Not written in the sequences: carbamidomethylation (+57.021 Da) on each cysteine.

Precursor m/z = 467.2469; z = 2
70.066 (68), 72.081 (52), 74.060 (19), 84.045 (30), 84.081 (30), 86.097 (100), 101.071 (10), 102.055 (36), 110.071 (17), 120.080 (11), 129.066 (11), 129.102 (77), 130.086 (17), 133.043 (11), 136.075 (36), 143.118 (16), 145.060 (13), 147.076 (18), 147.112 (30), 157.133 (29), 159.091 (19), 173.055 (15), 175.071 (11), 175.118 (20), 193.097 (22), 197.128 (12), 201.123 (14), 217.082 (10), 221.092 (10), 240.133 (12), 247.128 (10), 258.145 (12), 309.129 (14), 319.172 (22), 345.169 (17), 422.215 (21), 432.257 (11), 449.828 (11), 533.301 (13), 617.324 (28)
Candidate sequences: {"SSELELQK": 0.90}
PTMs: none | Molecular formula: C39H68N10O16 | Calculated monoisotopic mass: 932.4815 Da | Matched intensity: 40% | Backbone bonds with an ion: 2 of 7 | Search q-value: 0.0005 | Protein match: Structural maintenance of chromosomes protein 2 (SMC2, P38989) | Location: 907-914 | Taxon: Saccharomyces cerevisiae
Peak annotations: 147.112 -> y1 +K | 175.071 -> b2 +SS | 129.102 -> y1-18 | 130.086 -> y1-17 | 258.145 -> y2-17 | 147.076 -> a2 | 84.045 -> imm(E-18) | 84.081 -> imm(K-17) | 86.097 -> imm(L/I) | 101.071 -> imm(Q) | 102.055 -> imm(E)

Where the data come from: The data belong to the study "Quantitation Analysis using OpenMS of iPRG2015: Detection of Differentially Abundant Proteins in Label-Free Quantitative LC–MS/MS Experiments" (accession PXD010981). This sample is of Saccharomyces cerevisiae origin. Benchmark study testing how statistical analysis affects the detection of differentially abundant proteins in label-free LC-MS/MS. Four samples with a constant yeast tryptic digest background were spiked with six proteins at different known amounts, and each sample was analysed in three acquisitions. This project holds the OpenMS analysis exported to mzTab. The sample: strain: S288c (ATCC 204508); material: tryptic digest of whole cells with spiked-in protein digests; spike-in mixture: sample 1. Proteins were proteolysed with trypsin. Acquisition details: instrument Q Exactive, fragmentation HCD.